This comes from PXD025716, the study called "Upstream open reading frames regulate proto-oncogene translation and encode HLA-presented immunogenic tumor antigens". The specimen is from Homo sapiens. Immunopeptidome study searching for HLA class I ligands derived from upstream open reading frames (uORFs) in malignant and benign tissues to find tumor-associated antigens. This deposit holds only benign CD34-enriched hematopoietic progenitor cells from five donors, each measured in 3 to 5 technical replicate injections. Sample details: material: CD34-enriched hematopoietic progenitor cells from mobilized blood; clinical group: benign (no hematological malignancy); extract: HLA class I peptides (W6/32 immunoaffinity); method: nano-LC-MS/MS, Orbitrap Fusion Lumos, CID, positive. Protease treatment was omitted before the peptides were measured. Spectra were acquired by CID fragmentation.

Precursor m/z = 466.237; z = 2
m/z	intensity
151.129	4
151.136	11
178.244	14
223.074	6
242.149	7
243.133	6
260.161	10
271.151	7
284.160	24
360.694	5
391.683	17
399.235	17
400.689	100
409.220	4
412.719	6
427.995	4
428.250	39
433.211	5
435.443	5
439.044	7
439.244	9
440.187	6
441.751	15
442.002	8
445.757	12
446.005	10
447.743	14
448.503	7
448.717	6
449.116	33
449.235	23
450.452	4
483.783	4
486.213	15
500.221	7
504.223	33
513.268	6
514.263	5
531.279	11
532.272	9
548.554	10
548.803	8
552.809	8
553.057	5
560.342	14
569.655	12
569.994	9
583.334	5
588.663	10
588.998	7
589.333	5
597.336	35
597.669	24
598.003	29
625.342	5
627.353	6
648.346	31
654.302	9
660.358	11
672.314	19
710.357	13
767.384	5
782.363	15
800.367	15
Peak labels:
| m/z | ion |
|---|---|
| 260.161 | y(2) +QL |
| 428.250 | y(4) +PA |
| 504.223 | b(4) |
| 672.314 | b(6) +PA |
| 800.367 | b(7) +Q |
| 400.689 | b(7)++ |
| 242.149 | y(2)-H2O |
| 243.133 | y(2)-NH3 |
| 486.213 | b(4)-H2O |
| 654.302 | b(6)-H2O |
| 782.363 | b(7)-H2O |
| 391.683 | b(7)-H2O++ |
Candidates, best first:
1) ERAM[Oxidation]PAQL [fairly high]
Mods: oxidation on M4
Chemical formula: C38H66N12O13S
Calculated mass: 930.4593 Da
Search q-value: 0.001
From protein: Non-structural maintenance of chromosomes element 4 homolog A (NSMCE4A, Q9NXX6)
Position in protein: 245-252
Precursor neutral mass: 930.459 Da
Residues whose order the peaks leave open: E1-M4, P5-A6
Probable co-eluting peptide: NRDNPLGM[Oxidation], 2+, precursor 466.72. Ions: y(2) 223.074, b(2) 271.151, y(4) 433.211, b(4) 500.221, b(6) 710.357, b(7) 767.384